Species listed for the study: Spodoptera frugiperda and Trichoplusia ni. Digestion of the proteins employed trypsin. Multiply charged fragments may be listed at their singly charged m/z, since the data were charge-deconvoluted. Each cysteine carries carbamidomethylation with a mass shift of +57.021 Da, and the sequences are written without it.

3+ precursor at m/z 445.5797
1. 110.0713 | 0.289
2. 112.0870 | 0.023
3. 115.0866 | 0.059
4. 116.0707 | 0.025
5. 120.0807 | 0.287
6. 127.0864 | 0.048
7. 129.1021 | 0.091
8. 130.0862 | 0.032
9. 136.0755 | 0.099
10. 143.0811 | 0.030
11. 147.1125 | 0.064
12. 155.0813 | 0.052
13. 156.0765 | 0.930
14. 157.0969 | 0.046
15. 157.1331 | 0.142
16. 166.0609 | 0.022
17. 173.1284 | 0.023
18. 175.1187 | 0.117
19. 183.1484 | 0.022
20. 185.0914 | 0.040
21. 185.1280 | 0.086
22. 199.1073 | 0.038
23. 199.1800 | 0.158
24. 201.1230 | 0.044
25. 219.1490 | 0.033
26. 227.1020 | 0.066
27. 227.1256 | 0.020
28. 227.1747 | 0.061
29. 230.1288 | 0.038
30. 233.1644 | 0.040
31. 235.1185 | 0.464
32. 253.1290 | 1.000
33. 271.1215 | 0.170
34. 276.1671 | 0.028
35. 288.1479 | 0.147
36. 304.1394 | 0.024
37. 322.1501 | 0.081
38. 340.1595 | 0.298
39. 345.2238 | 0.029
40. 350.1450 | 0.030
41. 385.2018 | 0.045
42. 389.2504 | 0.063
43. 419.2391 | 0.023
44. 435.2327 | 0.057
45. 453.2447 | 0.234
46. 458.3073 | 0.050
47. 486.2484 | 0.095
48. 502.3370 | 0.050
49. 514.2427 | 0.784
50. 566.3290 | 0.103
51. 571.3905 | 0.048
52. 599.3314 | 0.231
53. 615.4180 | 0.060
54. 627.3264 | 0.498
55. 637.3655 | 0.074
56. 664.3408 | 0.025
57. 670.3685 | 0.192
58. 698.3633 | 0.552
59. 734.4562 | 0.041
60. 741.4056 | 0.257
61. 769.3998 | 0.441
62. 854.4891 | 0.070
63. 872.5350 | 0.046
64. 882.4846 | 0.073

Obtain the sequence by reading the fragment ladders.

Since the precursor at m/z 445.5797 has charge 3+, its neutral mass is 1333.717 Da.

y ions in order from the C-terminus, measured from water plus a proton (19.018):
y1 156.0765: +137.0587 = H
y2 253.1290: +97.0525 = P
y3 340.1595: +87.0305 = S
y4 453.2447: +113.0852 = L/I
y5 566.3290: +113.0843 = L/I
y6 637.3655: +71.0365 = A
The gap from the last y ion to the whole peptide (MH+) is 697.36, which corresponds to a gap, not read here

Series: b; read from: N-terminus; start: a proton (1.007):
b2 288.1479: +287.1406 = a mass that would fit M + R, or T + W
b3 385.2018: +97.0539 = P
b4 514.2427: +129.0409 = E
b5 627.3264: +113.0837 = L/I
b6 698.3633: +71.0369 = A
b7 769.3998: +71.0365 = A
b8 882.4846: +113.0848 = L/I

That gives <287.1406>PELAALLSPH; these steps do not settle the rest. Leu and Ile weigh the same, so both are written L.

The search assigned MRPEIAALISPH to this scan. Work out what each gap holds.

287.1406 Da is MR, whose residues add up to 287.142.
Its calculated mass is 1333.718 Da, and the precursor gives 1333.717.

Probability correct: 99%
Interpreted peaks:
253.13: y2+
156.08: y1+
514.24: b4+
698.36: b6+
627.33: b5+
235.12: y2-H2O+
769.40: b7+
340.16: y3+
110.07: H immonium
741.41: a7+
453.24: y4+
599.33: a5+
670.37: a6+
271.12: b2-NH3+
199.18: int(LI-CO)
288.15: b2+
157.13: int(IA-CO)
566.33: y5+
486.25: a4+
185.13: int(IA)
322.15: y3-H2O+
637.37: y6+
882.48: b8+
854.49: a8+
227.10: int(PE)
227.17: int(LI)
115.09: int(AA-CO)
435.23: y4-H2O+
157.10: int(SP-CO)
385.20: b3+
201.12: int(IS)
185.09: int(SP)
199.11: int(PE-CO)
143.08: int(AA)
112.09: R-NH3 immonium
173.13: int(IS-CO)
227.13: y4++